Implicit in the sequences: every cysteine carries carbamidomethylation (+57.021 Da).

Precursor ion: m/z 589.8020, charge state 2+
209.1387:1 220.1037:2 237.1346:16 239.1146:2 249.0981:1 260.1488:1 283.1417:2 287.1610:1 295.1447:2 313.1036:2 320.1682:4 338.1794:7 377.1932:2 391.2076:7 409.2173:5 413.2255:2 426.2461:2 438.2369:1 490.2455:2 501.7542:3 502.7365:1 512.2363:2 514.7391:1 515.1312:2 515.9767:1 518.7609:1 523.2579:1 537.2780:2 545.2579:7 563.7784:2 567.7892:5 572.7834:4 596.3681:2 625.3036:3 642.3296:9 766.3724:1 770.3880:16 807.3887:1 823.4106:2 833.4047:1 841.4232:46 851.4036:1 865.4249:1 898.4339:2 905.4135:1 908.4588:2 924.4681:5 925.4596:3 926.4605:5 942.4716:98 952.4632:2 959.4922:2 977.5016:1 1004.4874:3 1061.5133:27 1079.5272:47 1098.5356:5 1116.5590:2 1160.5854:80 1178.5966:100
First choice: VHTAQTQTHR [99%]
Modifications: none
Elemental formula: C48H79N19O16
Calculated mass: 1177.5952 Da
Precursor error: -4.9 ppm
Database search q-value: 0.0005
Assigned peaks:
y3+: 413.23
y5+: 642.33
y6+: 770.39
y7+: 841.42
y8+: 942.47
y9+: 1079.53
b2+: 237.13
b3+: 338.18
b4+: 409.22
b5+: 537.28
b7+: 766.37
b9+: 1004.49
y5-NH3+: 625.30
y7-H2O+: 823.41
y8-H2O+: 924.47
y9-H2O+: 1061.51
b3-H2O+: 320.17
b4-H2O+: 391.21
a2+: 209.14
prec+: 1178.60
internal-HT: 239.11

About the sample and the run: Species of origin: Rattus norvegicus. Mesenteric arteries (100 µg) immunoprecipitated with anti-acetylated tubulin antibodies, eluted, modified FASP, trypsin plus Glu-C digestion, STAGE-tip cleanup; timsTOF Pro LC-MS/MS. The sample: material: mesenteric artery; extract: anti-acetylated tubulin immunoprecipitation, trypsin and Glu-C digest. Protein cleavage by trypsin. Acquired on timsTOF Pro. Multiply charged fragments may be listed at their singly charged m/z, since the data were charge-deconvoluted.